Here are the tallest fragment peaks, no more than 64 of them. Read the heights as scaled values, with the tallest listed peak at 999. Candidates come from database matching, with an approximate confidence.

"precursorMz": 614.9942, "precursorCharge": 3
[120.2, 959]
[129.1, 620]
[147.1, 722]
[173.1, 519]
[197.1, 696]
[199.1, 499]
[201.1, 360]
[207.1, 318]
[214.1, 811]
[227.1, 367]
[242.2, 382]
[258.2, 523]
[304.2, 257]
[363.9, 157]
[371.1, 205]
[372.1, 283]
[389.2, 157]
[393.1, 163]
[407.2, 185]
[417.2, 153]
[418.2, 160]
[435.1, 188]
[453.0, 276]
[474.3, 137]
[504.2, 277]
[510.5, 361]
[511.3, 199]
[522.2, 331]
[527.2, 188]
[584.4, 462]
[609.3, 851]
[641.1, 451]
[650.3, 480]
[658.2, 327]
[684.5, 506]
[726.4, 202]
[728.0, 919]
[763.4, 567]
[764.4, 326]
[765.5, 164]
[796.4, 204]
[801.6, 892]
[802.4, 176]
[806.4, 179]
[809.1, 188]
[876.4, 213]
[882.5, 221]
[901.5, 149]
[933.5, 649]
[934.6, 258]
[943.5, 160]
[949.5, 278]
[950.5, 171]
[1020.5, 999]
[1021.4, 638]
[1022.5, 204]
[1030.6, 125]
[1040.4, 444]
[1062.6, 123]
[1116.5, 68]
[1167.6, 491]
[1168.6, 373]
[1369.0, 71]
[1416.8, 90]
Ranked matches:
* QLFSSLFSGILKEMDK	0.99
Intensity explained: 69%
Species: Homo sapiens
Neutral mass: 1841.961 Da
Assigned peaks: F immonium (120.2); y1-H2O (129.1); y1 (147.1); y3++ (197.1); a2 (214.1); b2 (242.2); b3-H2O (371.1); b3-NH3 (372.1); b3 (389.2); y3 (393.1); y4-H2O (504.2); y9++ (510.5); y4 (522.2); y10++ (584.4); precursor-H2O+++ (609.3); y11++ (641.1); y5 (650.3); y12++ (684.5); b13++ (726.4); y13++ (728.0); y6 (763.4); y6 M+1 (764.4); y14++ (801.6); b7-NH3 (806.4); y7 (876.4); y8 (933.5); y8 M+1 (934.6); b9-H2O (949.5); b9-H2O M+1 (950.5); y9 (1020.5); y9 M+1 (1021.4); b10-H2O (1062.6); y10 (1167.6); y10 M+1 (1168.6)

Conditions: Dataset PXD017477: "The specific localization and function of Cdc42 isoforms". The sample was obtained from Homo sapiens. Proteolysis: trypsin. How were the spectra acquired? On Orbitrap Fusion, using HCD. Fragment m/z values are accurate only to about 0.5.